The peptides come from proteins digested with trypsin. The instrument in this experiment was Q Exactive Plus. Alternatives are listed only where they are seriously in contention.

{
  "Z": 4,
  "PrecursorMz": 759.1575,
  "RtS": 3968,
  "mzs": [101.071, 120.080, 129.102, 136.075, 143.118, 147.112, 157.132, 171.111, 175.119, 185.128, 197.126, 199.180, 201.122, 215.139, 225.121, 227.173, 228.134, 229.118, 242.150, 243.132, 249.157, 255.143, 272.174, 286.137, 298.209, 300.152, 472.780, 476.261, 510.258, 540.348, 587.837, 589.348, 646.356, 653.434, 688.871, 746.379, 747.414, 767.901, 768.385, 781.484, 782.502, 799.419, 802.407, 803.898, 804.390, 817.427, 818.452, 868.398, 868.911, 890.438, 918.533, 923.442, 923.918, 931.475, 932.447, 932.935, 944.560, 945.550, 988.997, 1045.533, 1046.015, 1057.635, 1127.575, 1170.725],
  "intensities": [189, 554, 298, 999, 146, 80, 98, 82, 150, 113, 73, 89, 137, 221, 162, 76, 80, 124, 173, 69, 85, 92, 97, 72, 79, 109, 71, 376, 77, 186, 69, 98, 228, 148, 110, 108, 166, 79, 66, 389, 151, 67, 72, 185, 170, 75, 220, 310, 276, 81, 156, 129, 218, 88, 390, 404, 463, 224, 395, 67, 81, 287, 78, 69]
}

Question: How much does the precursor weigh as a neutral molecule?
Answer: It is 3032.601 Da, since (m/z − 1.00728) × 4 gives that value.

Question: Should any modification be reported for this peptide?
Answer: No, none to report.

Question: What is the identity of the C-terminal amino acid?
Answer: Arginine (R)

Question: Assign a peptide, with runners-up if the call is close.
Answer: KALNLLQYLLQEDDSDRSIATGLGFPR
Estimated probability: 0.99

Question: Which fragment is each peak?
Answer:
  136.075 immonium Y
  120.080 immonium F
  944.560 b8
  988.997 y18(2+)
  932.447 y17(2+)
  781.484 b7
  476.261 y4
  1057.635 b9
  646.356 y6
  818.452 y8
  923.918 y17-NH3(2+)
  101.071 immonium Q
  540.348 b5
  803.898 y15(2+)
  242.150 int LQ
  747.414 y7
  175.119 y1
  653.434 b6
  143.118 int GL-CO
  201.122 int SI
  923.442 y17-H2O(2+)
  185.128 int AL
  688.871 y13(2+)
  746.379 y14(2+)
  589.348 y5
  157.132 int AL-CO
  272.174 y2
  255.143 y2-NH3
  171.111 int GL
  228.134 int LN
  472.780 b8(2+)
  1170.725 b10
  587.837 y11(2+)
  1045.533 y19(2+)

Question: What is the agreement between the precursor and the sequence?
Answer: The calculated m/z comes out at 759.1556, for an error of +2.6 ppm.